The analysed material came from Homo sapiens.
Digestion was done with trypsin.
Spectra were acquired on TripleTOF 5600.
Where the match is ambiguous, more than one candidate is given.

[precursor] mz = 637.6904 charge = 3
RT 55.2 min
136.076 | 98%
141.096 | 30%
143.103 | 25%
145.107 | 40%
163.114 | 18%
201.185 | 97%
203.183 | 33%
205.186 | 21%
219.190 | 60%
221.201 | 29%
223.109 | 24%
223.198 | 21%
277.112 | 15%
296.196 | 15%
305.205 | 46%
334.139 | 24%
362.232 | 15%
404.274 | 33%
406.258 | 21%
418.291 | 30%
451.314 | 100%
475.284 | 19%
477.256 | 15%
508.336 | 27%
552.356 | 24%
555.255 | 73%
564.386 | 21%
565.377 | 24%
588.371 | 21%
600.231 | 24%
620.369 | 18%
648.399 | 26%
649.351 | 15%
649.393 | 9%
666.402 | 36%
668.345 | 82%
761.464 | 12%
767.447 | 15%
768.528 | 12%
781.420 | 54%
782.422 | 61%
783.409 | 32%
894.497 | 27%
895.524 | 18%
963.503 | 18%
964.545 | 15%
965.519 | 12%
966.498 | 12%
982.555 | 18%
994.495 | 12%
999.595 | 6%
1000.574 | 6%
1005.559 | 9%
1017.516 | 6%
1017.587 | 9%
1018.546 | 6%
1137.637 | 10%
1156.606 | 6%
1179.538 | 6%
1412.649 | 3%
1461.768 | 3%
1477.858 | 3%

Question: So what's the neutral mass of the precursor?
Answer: (m/z − 1.00728) × 3 = 1910.049 Da.

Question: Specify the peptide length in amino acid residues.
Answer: Length: 11 residues.

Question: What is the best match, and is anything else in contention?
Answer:
* [+304.2054]-TC[+45.9877]LLISYTTNK[+304.2054] - 99%

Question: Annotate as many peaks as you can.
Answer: y1 = 451.314, y3 = 666.402, y4 = 767.447, b1 = 406.258, b2 = 555.255, b3 = 668.345, b4 = 781.420, b5 = 894.497, y3-H2O = 648.399, imm Y = 136.076